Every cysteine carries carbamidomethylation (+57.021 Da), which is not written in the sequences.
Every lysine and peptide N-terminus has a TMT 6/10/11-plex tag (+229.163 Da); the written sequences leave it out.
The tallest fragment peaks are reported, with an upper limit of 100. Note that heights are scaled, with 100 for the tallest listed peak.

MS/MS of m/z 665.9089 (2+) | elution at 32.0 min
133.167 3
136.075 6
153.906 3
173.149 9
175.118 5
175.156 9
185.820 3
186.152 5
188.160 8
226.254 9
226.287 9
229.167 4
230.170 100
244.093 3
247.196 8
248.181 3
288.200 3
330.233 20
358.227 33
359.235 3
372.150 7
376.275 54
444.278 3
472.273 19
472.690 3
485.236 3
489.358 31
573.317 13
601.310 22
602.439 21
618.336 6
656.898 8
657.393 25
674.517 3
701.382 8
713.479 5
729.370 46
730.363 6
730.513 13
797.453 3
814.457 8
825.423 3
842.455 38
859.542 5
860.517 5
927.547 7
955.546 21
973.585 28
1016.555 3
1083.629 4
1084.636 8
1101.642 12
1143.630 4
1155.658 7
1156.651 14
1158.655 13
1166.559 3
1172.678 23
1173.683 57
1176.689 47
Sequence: QNEQLLK, 50%; else QNEQLIK, 50%
I/L variants: identical fragment masses.
Assigned peaks (top candidate): 376.275 = y1, 489.358 = y2, 602.439 = y3, 859.542 = y5, 973.585 = y6, 358.227 = b1, 472.273 = b2, 601.310 = b3, 729.370 = b4, 842.455 = b5, 955.546 = b6, 713.479 = y4-NH3, 825.423 = b5-NH3, 330.233 = a1, 444.278 = a2, 573.317 = a3, 814.457 = a5, 927.547 = a6, 656.898 = precursor-H2O++, 657.393 = precursor-NH3++, 244.093 = int(NE), 372.150 = int(NEQ), 485.236 = int(NEQL), 230.170 = cleaved tag

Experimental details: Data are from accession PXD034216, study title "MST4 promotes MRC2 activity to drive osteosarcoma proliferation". Sampled organism(s): Homo sapiens. The study examines how the kinase MST4 drives osteosarcoma cell proliferation. SaOS-2 osteosarcoma cells overexpressing MST4 were compared with empty-vector control cells (three dish replicates each) by TMT-labelled quantitative proteomics, with follow-up PRM validation and siRNA knockdown of candidate proteins. Recorded for this sample: strain: SaOS-2; material: osteosarcoma cells; tmt mix: MST4 overexpression and empty vector control, three replicates each. The digesting enzyme was trypsin. Mass spectrometer: Orbitrap Fusion. Fragmentation method: HCD.